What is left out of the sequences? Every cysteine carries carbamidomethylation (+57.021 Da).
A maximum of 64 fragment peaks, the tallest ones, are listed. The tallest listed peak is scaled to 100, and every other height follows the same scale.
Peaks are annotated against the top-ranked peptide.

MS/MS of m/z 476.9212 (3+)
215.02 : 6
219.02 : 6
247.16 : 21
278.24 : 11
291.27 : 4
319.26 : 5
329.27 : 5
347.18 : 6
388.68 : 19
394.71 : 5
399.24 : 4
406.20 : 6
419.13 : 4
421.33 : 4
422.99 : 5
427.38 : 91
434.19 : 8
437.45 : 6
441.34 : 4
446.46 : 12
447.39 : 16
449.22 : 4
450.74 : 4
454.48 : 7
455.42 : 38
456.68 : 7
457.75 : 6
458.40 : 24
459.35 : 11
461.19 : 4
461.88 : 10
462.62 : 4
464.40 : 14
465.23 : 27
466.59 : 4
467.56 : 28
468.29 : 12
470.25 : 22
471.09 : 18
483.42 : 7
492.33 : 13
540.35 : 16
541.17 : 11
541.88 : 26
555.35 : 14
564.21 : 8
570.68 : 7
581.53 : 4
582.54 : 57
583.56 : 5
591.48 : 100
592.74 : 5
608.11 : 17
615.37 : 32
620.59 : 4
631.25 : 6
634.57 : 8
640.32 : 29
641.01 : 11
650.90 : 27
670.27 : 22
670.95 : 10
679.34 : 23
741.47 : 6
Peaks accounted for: y11++ 615.37; y12++ 650.90; y10++ 541.88; y13++ or y6-NH3+ 679.34; y9++ 492.33; y4+ 468.29; b4+ 347.18; y7++ 399.24
Suggested sequence: AGAFVEGTDIHALK
Assignment confidence: 99%
Modifications: none
Elemental formula: C64H101N17O20
Mass error: +0.6 ppm
Intensity explained: 15%
Cleavages seen: 6 of 13
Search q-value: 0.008
Protein match: 5'-nucleotidase SurE (surE, Q1MHM1)
Organism: Rhizobium johnstonii
Observed mass: 1427.742 Da
Order not shown by the fragments: A1-G2, E6-G7, T8-I10, H11-K14

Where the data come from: Sample source (organism): Rhizobium johnstonii 3841. Conditions of this sample: strain: 3841; material: bacterial cells (nodule bacteroids mixed with free-living cells); mix: unlabelled pea nodule bacteroids vs 15N-labelled free-living cells (AMS with succinate). The digestion used trypsin. How were the spectra acquired? On LTQ Orbitrap, using CID. Fragment m/z values are accurate only to about 0.5.